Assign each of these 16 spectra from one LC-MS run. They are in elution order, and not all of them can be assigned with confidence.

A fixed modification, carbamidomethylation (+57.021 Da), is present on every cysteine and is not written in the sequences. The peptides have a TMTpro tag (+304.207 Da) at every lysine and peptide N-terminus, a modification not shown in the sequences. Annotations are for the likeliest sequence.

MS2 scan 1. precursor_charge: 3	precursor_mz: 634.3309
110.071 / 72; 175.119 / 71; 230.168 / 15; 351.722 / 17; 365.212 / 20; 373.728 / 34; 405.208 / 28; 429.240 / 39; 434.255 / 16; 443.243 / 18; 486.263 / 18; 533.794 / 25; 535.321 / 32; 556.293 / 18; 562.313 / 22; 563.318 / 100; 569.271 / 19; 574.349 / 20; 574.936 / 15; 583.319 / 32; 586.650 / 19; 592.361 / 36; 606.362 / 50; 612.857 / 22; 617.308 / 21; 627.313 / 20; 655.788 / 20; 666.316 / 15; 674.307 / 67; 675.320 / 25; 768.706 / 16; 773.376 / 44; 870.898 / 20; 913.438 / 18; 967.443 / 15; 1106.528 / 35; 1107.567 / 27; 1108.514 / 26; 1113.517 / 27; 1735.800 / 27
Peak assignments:
m/z 110.07: imm(H)
m/z 175.12: y1
m/z 365.21: b4^2+
m/z 405.21: y3
m/z 429.24: b5^2+
m/z 556.29: b7-NH3^2+
m/z 574.35: b3-H2O
m/z 592.36: b3
m/z 674.31: y6
m/z 773.38: y7
Candidate sequences:
#1 VTSHQN(deam)RVGPDTER (prob. 70%)
#2 VTSHQ(deam)NRVGPDTER (prob. 15%)
Protein: Ubiquitin-like modifier-activating enzyme 1 (UBA1, P22314); Position in protein: 545-558

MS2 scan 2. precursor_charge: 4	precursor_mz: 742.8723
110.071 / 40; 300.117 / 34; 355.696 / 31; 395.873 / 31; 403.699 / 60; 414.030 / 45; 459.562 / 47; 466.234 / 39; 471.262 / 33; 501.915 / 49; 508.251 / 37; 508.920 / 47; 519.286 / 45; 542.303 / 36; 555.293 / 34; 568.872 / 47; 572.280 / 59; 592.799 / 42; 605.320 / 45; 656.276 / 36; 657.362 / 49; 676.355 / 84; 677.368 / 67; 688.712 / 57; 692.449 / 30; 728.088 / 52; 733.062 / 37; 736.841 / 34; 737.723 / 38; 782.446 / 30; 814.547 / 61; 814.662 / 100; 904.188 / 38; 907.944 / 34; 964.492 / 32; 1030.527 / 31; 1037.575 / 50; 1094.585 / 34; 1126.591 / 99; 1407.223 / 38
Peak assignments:
m/z 110.07: imm(H)
m/z 403.70: b4^2+
m/z 471.26: y4
m/z 542.30: y5
m/z 555.29: y11-NH3^2+
m/z 592.80: b8^2+
m/z 677.37: y13^2+
m/z 1030.53: b7-NH3
m/z 1126.59: y11
Candidate sequences:
#1 RDDDGALHAACQVQPSATLDAAQPR as its M+1 isotope (prob. 75%)

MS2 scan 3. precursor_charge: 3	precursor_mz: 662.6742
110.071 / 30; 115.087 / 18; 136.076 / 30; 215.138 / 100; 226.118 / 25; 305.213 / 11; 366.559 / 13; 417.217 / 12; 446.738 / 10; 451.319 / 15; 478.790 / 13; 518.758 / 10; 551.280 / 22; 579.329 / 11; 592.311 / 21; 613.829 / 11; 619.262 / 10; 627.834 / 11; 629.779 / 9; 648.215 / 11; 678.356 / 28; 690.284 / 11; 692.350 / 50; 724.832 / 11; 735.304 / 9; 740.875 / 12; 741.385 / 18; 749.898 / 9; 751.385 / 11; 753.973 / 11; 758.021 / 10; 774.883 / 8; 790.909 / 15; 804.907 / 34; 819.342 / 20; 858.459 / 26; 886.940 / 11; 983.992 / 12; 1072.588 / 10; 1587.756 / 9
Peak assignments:
m/z 110.07: imm(H)
m/z 136.08: imm(Y)
m/z 215.14: y2
m/z 226.12: int. PQ
m/z 305.21: whole tag
m/z 518.76: y9-NH3^2+
m/z 551.28: b2
m/z 592.31: b7^2+
m/z 627.83: b8^2+
m/z 692.35: b9^2+
m/z 740.88: b10^2+
m/z 804.91: b11^2+
Candidate sequences:
#1 MDERPIHAEPQYPV (prob. 99%)
Mods: only the fixed ones; Molecular formula: C82[13C]7H137N21[15N]2O26S; Calculated mass: 1985.0001 Da; Explained intensity: 50%; Protein: Cadherin-2 (CDH2, P19022); Position in protein: 809-822; Stretches of unproven order: M1-D2, E3-H7, P13-V14

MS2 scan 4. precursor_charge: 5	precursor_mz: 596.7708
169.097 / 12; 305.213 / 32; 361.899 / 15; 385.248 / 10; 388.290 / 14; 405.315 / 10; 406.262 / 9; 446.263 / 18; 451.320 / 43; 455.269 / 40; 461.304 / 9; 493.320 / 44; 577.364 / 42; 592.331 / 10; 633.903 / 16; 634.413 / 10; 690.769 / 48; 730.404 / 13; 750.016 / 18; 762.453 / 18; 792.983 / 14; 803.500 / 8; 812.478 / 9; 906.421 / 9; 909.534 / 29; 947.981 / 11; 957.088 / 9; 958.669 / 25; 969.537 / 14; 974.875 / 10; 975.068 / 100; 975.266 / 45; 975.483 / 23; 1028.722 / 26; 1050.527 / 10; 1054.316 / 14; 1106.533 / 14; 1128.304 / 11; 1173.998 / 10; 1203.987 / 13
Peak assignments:
m/z 305.21: whole tag
m/z 406.26: b1
m/z 446.26: y5-H2O^2+
m/z 451.32: y1
m/z 455.27: y5^2+
m/z 493.32: b3^2+
m/z 577.36: b5^2+
m/z 633.90: b6^2+
m/z 762.45: b8^2+
m/z 812.48: y4
m/z 909.53: y5
Candidate sequences:
#1 TFKPAIQELKPPTYK as its M+2 isotope (prob. 99%)
Mods: only the fixed ones; Molecular formula: C116[13C]28H233N23[15N]8O34; Calculated mass: 2976.8158 Da; Explained intensity: 36%; Protein: Small ribosomal subunit protein mS22 (MRPS22, P82650); Position in protein: 90-104; Stretches of unproven order: F2-K3, P4-A5, Q7-E8, L9-K10, P12-Y14

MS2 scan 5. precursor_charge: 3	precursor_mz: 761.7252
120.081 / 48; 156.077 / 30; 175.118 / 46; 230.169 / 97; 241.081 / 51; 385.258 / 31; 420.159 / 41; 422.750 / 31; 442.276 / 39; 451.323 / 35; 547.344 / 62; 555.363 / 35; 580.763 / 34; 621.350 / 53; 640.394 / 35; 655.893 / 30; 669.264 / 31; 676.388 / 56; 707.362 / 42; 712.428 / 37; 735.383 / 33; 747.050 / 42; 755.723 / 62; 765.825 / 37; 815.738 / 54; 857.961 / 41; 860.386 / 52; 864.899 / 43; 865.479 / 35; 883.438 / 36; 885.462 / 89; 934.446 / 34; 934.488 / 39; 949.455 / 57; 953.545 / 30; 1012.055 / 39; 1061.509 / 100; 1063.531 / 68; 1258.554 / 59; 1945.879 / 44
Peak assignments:
m/z 175.12: y1
m/z 385.26: y3
m/z 555.36: y5
m/z 621.35: b3
m/z 755.72: parent-NH3^3+
Candidate sequences:
#1 STQDLSDVSM(ox)DEVGIPLR as its M+1 isotope (prob. 30%)

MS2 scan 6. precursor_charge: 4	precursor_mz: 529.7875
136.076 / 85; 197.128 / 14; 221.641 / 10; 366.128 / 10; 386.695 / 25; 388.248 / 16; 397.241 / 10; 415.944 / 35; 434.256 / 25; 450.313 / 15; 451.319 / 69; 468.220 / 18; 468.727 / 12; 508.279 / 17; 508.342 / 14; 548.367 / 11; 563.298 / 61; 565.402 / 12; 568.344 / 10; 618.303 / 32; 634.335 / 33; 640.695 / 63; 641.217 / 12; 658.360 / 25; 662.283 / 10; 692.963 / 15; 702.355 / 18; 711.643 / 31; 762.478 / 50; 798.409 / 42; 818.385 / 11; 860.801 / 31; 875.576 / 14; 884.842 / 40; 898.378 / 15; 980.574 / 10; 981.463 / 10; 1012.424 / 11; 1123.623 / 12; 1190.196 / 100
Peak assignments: no ion series assigned
Candidate sequences: not identified

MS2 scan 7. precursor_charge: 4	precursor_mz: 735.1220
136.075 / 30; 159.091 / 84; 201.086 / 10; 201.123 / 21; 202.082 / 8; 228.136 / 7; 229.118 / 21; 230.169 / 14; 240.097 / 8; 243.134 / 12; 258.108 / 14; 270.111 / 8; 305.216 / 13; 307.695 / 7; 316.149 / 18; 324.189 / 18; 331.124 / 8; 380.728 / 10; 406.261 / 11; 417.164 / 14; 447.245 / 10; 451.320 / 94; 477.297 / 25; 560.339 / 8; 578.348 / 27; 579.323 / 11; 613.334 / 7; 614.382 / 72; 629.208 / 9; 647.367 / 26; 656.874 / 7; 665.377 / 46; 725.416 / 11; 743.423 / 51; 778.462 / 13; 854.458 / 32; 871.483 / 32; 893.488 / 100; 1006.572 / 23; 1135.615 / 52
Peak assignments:
m/z 136.08: imm(Y)
m/z 159.09: imm(W)
m/z 201.09: int. EA
m/z 201.12: int. SL
m/z 202.08: int. NS
m/z 228.14: int. VQ
m/z 229.12: int. LD
m/z 240.10: int. QE-H2O
m/z 243.13: int. LE
m/z 258.11: int. QE
m/z 305.22: whole tag
m/z 307.70: y2^2+
m/z 316.15: int. SLD
m/z 331.12: int. NSE
m/z 406.26: b1
m/z 417.16: int. SEAE
m/z 451.32: y1
m/z 477.30: b2
m/z 560.34: b3-H2O
m/z 578.35: b3
m/z 614.38: y2
m/z 647.37: b4-H2O
m/z 665.38: b4
m/z 725.42: y3-H2O
m/z 743.42: y3
m/z 778.46: b5
m/z 854.46: y4-NH3
m/z 871.48: y4
m/z 893.49: b6
m/z 1006.57: b7
m/z 1135.62: b8
Candidate sequences:
#1 TATSLDLEWDNSEAEVQEYK as its M+1 isotope (prob. 99%)
Mods: only the fixed ones; Molecular formula: C116[13C]14H200N26[15N]4O46; Calculated mass: 2935.4584 Da; Explained intensity: 91%; Protein: Tenascin-R (TNR, Q92752); Position in protein: 606-625; Stretches of unproven order: W9-V16

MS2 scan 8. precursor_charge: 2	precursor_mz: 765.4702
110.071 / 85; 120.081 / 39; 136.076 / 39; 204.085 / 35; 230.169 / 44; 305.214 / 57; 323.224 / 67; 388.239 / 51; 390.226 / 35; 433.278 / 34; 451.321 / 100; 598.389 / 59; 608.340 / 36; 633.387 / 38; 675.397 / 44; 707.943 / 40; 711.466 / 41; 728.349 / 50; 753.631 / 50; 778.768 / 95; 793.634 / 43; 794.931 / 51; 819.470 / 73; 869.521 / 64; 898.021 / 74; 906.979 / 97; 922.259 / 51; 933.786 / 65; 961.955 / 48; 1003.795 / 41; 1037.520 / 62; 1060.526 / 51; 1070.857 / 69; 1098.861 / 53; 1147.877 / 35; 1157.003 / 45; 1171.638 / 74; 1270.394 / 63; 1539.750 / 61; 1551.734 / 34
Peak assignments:
m/z 120.08: imm(F)
m/z 305.21: whole tag
m/z 433.28: b2
m/z 451.32: y1
m/z 598.39: y2
m/z 633.39: b4
m/z 711.47: y3
m/z 819.47: b5
Candidate sequences:
#1 AGSLWLFK (prob. 99%)
Mods: only the fixed ones; Molecular formula: C62[13C]14H118N12[15N]4O16; Calculated mass: 1528.9263 Da; Explained intensity: 20%; Protein: Methylosome protein WDR77 (WDR77, Q9BQA1); Position in protein: 55-62; Stretches of unproven order: A1-G2, S3-L4

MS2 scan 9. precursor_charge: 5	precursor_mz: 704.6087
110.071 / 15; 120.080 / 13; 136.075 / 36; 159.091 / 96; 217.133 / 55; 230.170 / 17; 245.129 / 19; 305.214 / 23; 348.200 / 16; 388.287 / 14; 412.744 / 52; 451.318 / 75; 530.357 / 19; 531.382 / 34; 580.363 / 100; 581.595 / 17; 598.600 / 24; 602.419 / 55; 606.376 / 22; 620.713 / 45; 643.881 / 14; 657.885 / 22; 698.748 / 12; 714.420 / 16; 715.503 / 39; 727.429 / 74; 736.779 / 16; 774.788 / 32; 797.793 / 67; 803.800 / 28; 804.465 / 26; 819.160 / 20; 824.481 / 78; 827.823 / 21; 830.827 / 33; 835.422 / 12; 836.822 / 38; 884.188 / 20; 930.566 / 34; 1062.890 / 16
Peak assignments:
m/z 110.07: imm(H)
m/z 120.08: imm(F)
m/z 136.08: imm(Y)
m/z 159.09: imm(W)
m/z 217.13: int. PF-CO
m/z 245.13: int. PF
m/z 305.21: whole tag
m/z 348.20: int. PHI
m/z 412.74: y4^2+
m/z 451.32: y1
m/z 530.36: int. KP
m/z 531.38: b2
m/z 580.36: y2
m/z 602.42: b3
m/z 620.71: b11^3+
m/z 657.89: b9^2+
m/z 698.75: b13^3+
m/z 714.42: b10^2+
m/z 715.50: b4
m/z 727.43: y3
m/z 774.79: b15^3+
m/z 803.80: b16^3+
m/z 824.48: y4
m/z 836.82: b17^3+
m/z 930.57: b11^2+
Candidate sequences:
#1 LLALYNQGHIKPHIDSVWPFEK as its M+1 isotope (prob. 99%)
Mods: only the fixed ones; Molecular formula: C148[13C]21H260N34[15N]6O40; Calculated mass: 3517.0067 Da; Explained intensity: 75%; Protein: Synaptic vesicle membrane protein VAT-1 homolog (VAT1, Q99536); Position in protein: 345-366; Stretches of unproven order: L1-L2, Y5-H9, P12-H13, I14-D15

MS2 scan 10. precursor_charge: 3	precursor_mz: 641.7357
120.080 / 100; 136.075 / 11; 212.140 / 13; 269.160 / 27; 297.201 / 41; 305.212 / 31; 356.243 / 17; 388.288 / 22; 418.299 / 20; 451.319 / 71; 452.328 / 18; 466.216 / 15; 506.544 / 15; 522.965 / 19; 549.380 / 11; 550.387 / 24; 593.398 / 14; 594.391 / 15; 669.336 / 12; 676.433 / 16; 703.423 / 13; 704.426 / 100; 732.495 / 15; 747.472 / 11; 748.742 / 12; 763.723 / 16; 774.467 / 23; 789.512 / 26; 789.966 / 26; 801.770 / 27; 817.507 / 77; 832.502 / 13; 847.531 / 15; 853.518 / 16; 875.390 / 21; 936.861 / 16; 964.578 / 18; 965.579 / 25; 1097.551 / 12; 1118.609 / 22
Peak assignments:
m/z 120.08: imm(F)
m/z 305.21: whole tag
m/z 418.30: b1
m/z 451.32: y1
m/z 550.39: y2
m/z 676.43: a4
m/z 704.43: b4
m/z 732.50: y4
m/z 789.51: y5
m/z 817.51: b5
m/z 964.58: b6
Candidate sequences:
#1 LTGQLFLGGS(-h2o)IVK (prob. 85%)
Mods: dehydration on S10; Molecular formula: C78[13C]14H153N17[15N]4O22; Calculated mass: 1922.1850 Da; Explained intensity: 49%; Protein: Methanethiol oxidase (SELENBP1, Q13228); Position in protein: 345-357; Stretches of unproven order: T2-Q4, L7-G8, S10-I11

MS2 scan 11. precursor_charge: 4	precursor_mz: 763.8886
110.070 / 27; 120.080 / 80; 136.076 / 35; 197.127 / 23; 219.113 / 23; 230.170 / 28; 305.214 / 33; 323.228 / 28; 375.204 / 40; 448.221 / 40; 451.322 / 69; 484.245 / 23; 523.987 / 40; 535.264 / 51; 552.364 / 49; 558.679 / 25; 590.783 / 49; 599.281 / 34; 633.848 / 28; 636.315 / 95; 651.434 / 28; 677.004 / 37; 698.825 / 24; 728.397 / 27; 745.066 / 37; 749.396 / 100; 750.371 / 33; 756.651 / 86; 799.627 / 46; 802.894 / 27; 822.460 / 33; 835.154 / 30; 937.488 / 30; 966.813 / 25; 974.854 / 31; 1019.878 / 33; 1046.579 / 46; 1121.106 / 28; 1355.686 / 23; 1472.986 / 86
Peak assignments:
m/z 120.08: imm(F)
m/z 305.21: whole tag
m/z 451.32: y1
m/z 535.26: b2
m/z 636.32: b3
m/z 749.40: b4
m/z 822.46: y4
m/z 937.49: y5
Candidate sequences:
#1 DDTIM(ox)ATESEVTAFAVLDQDQK as its M+1 isotope (prob. 90%)
Mods: oxidation on M5; Molecular formula: C118[13C]14H213N27[15N]4O48S; Calculated mass: 3050.5251 Da; Explained intensity: 30%; Protein: Adenosine kinase (ADK, P55263); Position in protein: 286-307; Stretches of unproven order: D1-D2, M5-L17, Q19-Q21

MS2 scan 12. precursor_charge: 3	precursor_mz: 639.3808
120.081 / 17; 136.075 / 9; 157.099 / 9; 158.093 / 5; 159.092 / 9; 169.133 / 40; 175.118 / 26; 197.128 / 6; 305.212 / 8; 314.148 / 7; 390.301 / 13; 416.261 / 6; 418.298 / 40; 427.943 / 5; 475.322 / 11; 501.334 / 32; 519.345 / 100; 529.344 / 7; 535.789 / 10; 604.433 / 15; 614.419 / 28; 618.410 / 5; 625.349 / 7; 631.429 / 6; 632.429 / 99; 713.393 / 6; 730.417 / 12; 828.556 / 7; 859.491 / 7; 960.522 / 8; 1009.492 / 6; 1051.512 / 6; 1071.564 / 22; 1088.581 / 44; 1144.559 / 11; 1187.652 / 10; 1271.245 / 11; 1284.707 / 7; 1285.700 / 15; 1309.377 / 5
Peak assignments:
m/z 120.08: imm(F)
m/z 158.09: y1-NH3
m/z 169.13: int. PV-CO
m/z 175.12: y1
m/z 197.13: int. PV
m/z 305.21: whole tag
m/z 390.30: a1
m/z 416.26: y3
m/z 418.30: b1
m/z 501.33: b2-H2O
m/z 519.35: b2
m/z 529.34: y4
m/z 535.79: y9-H2O^2+
m/z 604.43: a3
m/z 614.42: b3-H2O
m/z 632.43: b3
m/z 713.39: y6-NH3
m/z 730.42: y6
m/z 828.56: b5
m/z 960.52: y8
m/z 1071.56: y9-NH3
m/z 1088.58: y9
m/z 1187.65: y10
m/z 1284.71: y11
Candidate sequences:
#1 ITIPVQT(-h2o)FSNLQIR (prob. 80%)

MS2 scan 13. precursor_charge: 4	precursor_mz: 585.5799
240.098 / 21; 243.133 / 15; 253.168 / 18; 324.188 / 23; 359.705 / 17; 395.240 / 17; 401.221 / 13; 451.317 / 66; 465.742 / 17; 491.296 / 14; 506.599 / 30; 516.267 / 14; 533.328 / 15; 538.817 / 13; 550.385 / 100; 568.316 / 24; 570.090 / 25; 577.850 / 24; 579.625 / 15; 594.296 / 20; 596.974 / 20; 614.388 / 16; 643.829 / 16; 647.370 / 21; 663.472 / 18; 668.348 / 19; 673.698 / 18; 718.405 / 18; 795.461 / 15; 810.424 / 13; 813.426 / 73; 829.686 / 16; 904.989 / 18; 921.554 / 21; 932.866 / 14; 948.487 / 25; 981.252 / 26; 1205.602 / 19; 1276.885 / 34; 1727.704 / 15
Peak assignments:
m/z 451.32: y1
m/z 533.33: b2
m/z 550.39: y2
m/z 647.37: b3
m/z 663.47: y3
m/z 718.41: b4
m/z 921.55: y5
m/z 948.49: b6
m/z 1205.60: b8
Candidate sequences:
#1 DINATEEQVLEEIVK as its M+1 isotope (prob. 99%)
Mods: only the fixed ones; Molecular formula: C90[13C]14H174N20[15N]4O35; Calculated mass: 2337.2925 Da; Explained intensity: 32%; Protein: Acyl-CoA synthetase short-chain family member 3, mitochondrial (ACSS3, Q9H6R3); Position in protein: 607-621; Stretches of unproven order: D1-I2, T5-E6, E7-Q8, V9-L10

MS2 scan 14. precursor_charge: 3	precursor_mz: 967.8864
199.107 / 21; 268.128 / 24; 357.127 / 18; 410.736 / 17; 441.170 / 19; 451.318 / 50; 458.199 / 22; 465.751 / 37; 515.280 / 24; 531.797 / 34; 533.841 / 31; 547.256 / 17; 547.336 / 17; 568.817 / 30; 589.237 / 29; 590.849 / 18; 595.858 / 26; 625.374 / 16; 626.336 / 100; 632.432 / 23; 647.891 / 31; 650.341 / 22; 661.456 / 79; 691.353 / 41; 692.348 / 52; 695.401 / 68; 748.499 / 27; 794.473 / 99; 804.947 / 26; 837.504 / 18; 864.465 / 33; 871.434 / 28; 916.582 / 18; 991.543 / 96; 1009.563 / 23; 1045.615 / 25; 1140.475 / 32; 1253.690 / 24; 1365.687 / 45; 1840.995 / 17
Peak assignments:
m/z 451.32: y1
m/z 458.20: int. SQQN
m/z 590.85: y8^2+
m/z 661.46: y3
m/z 695.40: b3
m/z 794.47: b4
m/z 991.54: b6-H2O
m/z 1009.56: b6
m/z 1365.69: b9-NH3
Candidate sequences:
#1 NYLVSQQNMLLIPTSFSPLK (prob. 90%)
Mods: only the fixed ones; Molecular formula: C121[13C]14H219N27[15N]4O36S; Calculated mass: 2900.6331 Da; Explained intensity: 36%; Protein: Protein NipSnap homolog 3A (NIPSNAP3A, Q9UFN0); Position in protein: 228-247; Stretches of unproven order: N1-L3, S5-Q6, Q7-I12, P13-S17, P18-L19

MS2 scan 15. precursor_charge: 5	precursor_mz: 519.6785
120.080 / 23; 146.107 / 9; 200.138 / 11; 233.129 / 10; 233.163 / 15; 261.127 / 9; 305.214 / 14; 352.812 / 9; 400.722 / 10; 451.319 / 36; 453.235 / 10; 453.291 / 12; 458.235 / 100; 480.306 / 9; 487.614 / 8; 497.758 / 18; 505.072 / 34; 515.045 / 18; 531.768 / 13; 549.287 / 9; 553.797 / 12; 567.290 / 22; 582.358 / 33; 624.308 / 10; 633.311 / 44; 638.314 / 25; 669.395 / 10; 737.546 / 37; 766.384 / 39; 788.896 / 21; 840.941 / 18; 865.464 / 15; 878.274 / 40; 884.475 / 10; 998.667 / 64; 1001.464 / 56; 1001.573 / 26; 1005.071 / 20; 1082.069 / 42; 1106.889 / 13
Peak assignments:
m/z 120.08: imm(F)
m/z 305.21: whole tag
m/z 400.72: b4^2+
m/z 451.32: y1
m/z 458.24: b5^2+
m/z 531.77: b6^2+
m/z 567.29: b7^2+
m/z 582.36: y2
m/z 669.40: b3
Candidate sequences:
#1 HNIMDFAMPYFIQVMK as its M+1 isotope (prob. 90%)
Mods: only the fixed ones; Molecular formula: C108[13C]14H187N23[15N]4O28S3; Calculated mass: 2592.3552 Da; Explained intensity: 28%; Protein: Clathrin heavy chain 1 (CLTC, Q00610); Position in protein: 1589-1604; Stretches of unproven order: H1-I3, M8-V14

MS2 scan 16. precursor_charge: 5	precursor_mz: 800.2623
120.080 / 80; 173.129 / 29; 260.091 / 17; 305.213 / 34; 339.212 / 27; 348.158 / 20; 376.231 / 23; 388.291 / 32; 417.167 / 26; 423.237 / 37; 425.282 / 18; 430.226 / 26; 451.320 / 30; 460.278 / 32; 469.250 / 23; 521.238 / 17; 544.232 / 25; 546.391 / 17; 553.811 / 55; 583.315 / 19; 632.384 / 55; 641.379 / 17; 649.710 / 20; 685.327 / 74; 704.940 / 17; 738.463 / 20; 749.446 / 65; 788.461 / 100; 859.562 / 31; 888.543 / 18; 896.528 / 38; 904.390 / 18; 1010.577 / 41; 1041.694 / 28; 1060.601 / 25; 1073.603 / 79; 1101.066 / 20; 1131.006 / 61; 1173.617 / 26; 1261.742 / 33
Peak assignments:
m/z 120.08: imm(F)
m/z 305.21: whole tag
m/z 348.16: int. YSP
m/z 451.32: y1
m/z 546.39: y2-H2O
m/z 738.46: y4
m/z 749.45: b4
m/z 896.53: b5
m/z 1010.58: b6
m/z 1173.62: b7
m/z 1261.74: y9
Candidate sequences:
#1 SPIFFNYLYSPLEIEALKPNVNVSSLK as its M+2 isotope (prob. 90%)
Mods: only the fixed ones; Molecular formula: C170[13C]21H299N35[15N]6O50; Calculated mass: 3994.2641 Da; Explained intensity: 29%; Protein: Myotubularin-related protein 13 (SBF2, Q86WG5); Position in protein: 1552-1578; Stretches of unproven order: S1-F4, L8-K18, P19-V23, S24-L26

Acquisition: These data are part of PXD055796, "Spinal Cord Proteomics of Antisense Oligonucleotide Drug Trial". Sampled organism(s): Homo sapiens. Experimental condition: run type: fraction series; material: spinal cord tissue; extract: high-pH reversed-phase peptide fraction; fraction: 49. Enzyme used for proteolysis: trypsin. How were the spectra acquired? On Orbitrap Astral, using HCD.